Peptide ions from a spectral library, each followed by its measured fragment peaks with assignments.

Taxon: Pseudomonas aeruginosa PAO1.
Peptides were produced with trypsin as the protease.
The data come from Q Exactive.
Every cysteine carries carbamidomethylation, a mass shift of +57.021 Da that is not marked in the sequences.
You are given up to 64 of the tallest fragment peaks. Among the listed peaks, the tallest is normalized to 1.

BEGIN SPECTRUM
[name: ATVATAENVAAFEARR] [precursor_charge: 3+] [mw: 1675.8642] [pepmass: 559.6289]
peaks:
116.07|0.13  120.08|0.12 [imm F]  127.09|0.05  129.10|0.22  130.07|0.04  136.08|0.30  143.12|0.06  145.10|0.15 [a2]
147.11|0.05  155.08|0.12 [b2-18]  157.06|0.04  158.07|0.05  161.09|0.04  171.11|0.06  173.09|0.18 [b2]  173.13|0.06
175.07|0.05  175.12|0.18 [y1]  178.05|0.05  185.16|0.11  189.09|0.04  195.01|0.04  197.01|0.04  201.12|0.04
210.03|0.59  212.02|0.56  235.11|0.49  254.15|0.20 [b3-18]  261.16|0.05  263.10|0.26  265.63|0.04  272.16|0.04 [b3]
304.16|0.06  382.94|0.04  392.15|0.33  411.16|0.04  411.66|0.06  471.29|0.11  491.21|0.12  496.27|0.04
517.29|0.07 [y9^2+]  530.26|0.52  564.28|0.04  569.27|0.04  581.81|0.04 [y10^2+]  599.35|0.06  617.32|0.25 [y11^2+]  629.33|0.38
656.87|0.23  659.34|0.04  667.85|0.57 [y12^2+]  671.79|0.05  694.36|0.23 [y13-18^2+]  703.36|1.00 [y13^2+]  714.34|0.04  723.33|0.12
728.39|0.39  738.40|0.19  744.38|0.04 [y14-17^2+]  752.90|0.38 [y14^2+]  760.43|0.04  803.42|0.07 [y15^2+]  857.43|0.32 [b9]  906.43|0.21
END SPECTRUM
Confidence: 99%

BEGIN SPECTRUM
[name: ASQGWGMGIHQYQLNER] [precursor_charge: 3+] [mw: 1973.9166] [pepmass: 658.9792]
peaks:
136.08|0.12 [imm Y]  141.07|0.13 [b2-18]  158.09|0.06 [y1-17]  159.08|0.12 [b2]  159.09|0.31 [imm W]  160.04|0.04  175.12|0.24 [y1]  176.02|0.11
178.05|0.12  186.09|0.11 [int QG]  187.09|0.05  194.03|0.05  210.02|0.29  212.04|0.20  215.14|0.06  216.10|0.15 [int SQ]
226.08|0.05  243.13|0.05  246.09|0.04 [int GMG]  266.12|0.05 [int HQ]  269.12|0.11 [b3-18]  273.12|0.04 [int SQG]  276.02|0.17  283.10|0.05
300.12|0.20  301.13|0.05 [int GWG]  344.16|0.12 [b4]  412.16|0.16  418.20|0.15 [y3]  449.90|0.04  496.23|0.10  531.29|0.19 [y4]
544.27|0.66 [y8^2+]  546.31|0.07  600.29|0.13  629.32|0.37 [y10^2+]  694.84|0.25 [y11^2+]  714.34|0.05 [y12-18^2+]  723.35|1.00 [y12^2+]  723.47|0.05
739.34|0.06  786.42|0.04  807.88|0.13 [y13-17^2+]  816.39|0.44 [y13^2+]  822.41|0.60 [y6]  826.39|0.05  827.40|0.12  836.39|0.16 [b15^2+]
844.90|0.95 [y14^2+]  848.42|0.04  863.48|0.11  866.42|0.05  867.40|0.06  892.41|0.05  899.93|0.11 [y15-18^2+]  900.41|0.43 [y15-17^2+]
904.45|0.32  929.48|0.06  933.44|0.06 [y7-17]  939.47|0.06  950.47|0.65 [y7]  976.58|0.06  1087.53|0.59 [y8]  1257.63|0.19 [y10]
END SPECTRUM
Confidence: 99%

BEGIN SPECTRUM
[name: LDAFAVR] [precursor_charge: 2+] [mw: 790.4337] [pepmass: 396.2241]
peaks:
70.07|0.09  72.08|0.08 [imm V]  74.06|0.04  84.04|0.02  84.08|0.08  85.01|0.05  86.10|1.00 [imm L/I]  98.98|0.01
102.06|0.04  103.02|0.06  104.05|0.02  110.06|0.01  110.07|0.07  117.23|0.01  120.08|0.19 [imm F]  121.03|0.04
129.10|0.10  130.09|0.02  134.99|0.08  136.08|0.02  143.12|0.02  145.10|0.01  147.11|0.04  153.00|0.05
157.13|0.02  158.09|0.01 [y1-17]  160.04|0.04  175.12|0.15 [y1]  178.05|0.02  183.11|0.12  191.12|0.02 [int AF-28]  201.12|0.20 [a2]
207.01|0.04  219.11|0.01 [int AF]  219.15|0.02  221.96|0.07  229.12|0.24 [b2]  238.99|0.02  239.97|0.02  257.16|0.04 [y2-17]
263.09|0.02  274.19|0.02 [y2]  278.02|0.05  287.66|0.02  290.15|0.04 [int AFA]  300.16|0.05 [b3]  345.22|0.16 [y3]  349.94|0.02
351.19|0.02  355.25|0.01  371.24|0.01  380.23|0.02  480.22|0.01  492.29|0.14 [y4]  562.30|0.01  563.33|0.29 [y5]
678.35|0.13 [y6]
END SPECTRUM
Confidence: 99%

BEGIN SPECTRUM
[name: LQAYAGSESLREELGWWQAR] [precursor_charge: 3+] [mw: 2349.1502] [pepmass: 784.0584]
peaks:
175.12|0.05 [y1]  185.16|0.03  189.12|0.03  207.11|0.03 [int AY-28]  208.10|0.04  210.03|0.04  213.16|0.04  214.15|0.03 [a2]
215.14|0.03 [int EL-28]  225.12|0.11 [b2-17]  235.11|0.02 [int AY]  242.15|0.33 [b2]  243.13|0.16 [int EL]  244.09|0.02  296.16|0.01 [b3-17]  313.11|0.02
313.19|0.17 [b3]  342.20|0.16  355.20|0.02  384.19|0.01  412.18|0.04  427.29|0.03  430.19|0.03  455.29|0.07
529.26|0.03  560.29|0.02 [y4]  583.31|0.02  622.35|0.03  640.36|0.02  642.34|0.02  697.39|0.02  740.36|0.04
755.39|0.02  765.89|0.05 [y12^2+]  769.43|0.02  803.39|0.04 [y6]  826.44|0.13  830.42|0.03 [y13^2+]  873.93|0.05 [y14^2+]  874.42|0.04
885.50|0.17  902.44|0.30 [y15^2+]  916.48|0.03 [y7]  925.51|0.09  937.96|0.32 [y16^2+]  956.49|0.02  1000.53|0.10  1010.49|0.02 [y17-18^2+]
1019.49|0.36 [y17^2+]  1028.61|0.03  1038.60|0.10  1045.51|0.02 [y8]  1046.00|0.02 [y18-18^2+]  1046.50|0.04 [y18-17^2+]  1055.01|1.00 [y18^2+]  1069.56|0.02
1110.53|0.11 [y19-17^2+]  1113.61|0.07  1119.03|0.04 [y19^2+]  1137.67|0.09  1174.57|0.02 [y9]  1226.71|0.03  1251.71|0.02  1325.77|0.02
END SPECTRUM
Confidence: 99%

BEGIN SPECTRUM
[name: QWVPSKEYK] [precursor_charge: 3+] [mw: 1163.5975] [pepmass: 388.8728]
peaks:
84.04|0.18 [imm E-18]  84.08|0.37 [imm K-17]  85.01|0.20  86.10|0.54  92.02|0.18  101.07|0.09 [a1]  110.07|0.09  123.99|0.13
125.98|0.12  129.06|0.07  129.10|0.55 [y1-18]  130.07|0.21  130.09|0.13 [y1-17]  136.08|0.79 [imm Y]  147.06|0.08  147.11|0.18 [y1]
157.13|0.10  160.04|0.16  171.08|0.27  175.12|0.31  176.02|0.20  178.02|0.14  201.12|0.13  207.11|0.12
209.99|0.08  210.02|0.11  216.14|0.07  219.08|0.29  247.07|0.15  251.15|0.06  258.16|0.09  270.12|0.23
285.02|0.10  297.13|0.18 [b2-18]  298.12|0.16 [b2-17]  310.18|0.27 [y2]  312.84|0.09  313.19|0.08 [int PSK]  343.06|0.08  356.07|0.15
359.24|0.13  365.22|0.06  367.20|0.14 [y6-18^2+]  371.04|0.14  376.20|0.94 [y6^2+]  377.20|0.07  379.73|0.09  382.87|0.25 [precursor-18^3+]
396.20|0.30 [b3-18]  400.23|0.07  421.21|0.12 [y3-18]  424.22|0.07  439.22|0.11 [y3]  442.23|0.14 [int PSKE]  458.31|0.15  466.76|0.47
468.76|0.22  502.28|1.00  529.35|0.38  567.32|0.08 [y4]  654.35|0.30 [y5]  662.37|0.16  680.37|0.06  751.40|0.25 [y6]
END SPECTRUM
Confidence: 99%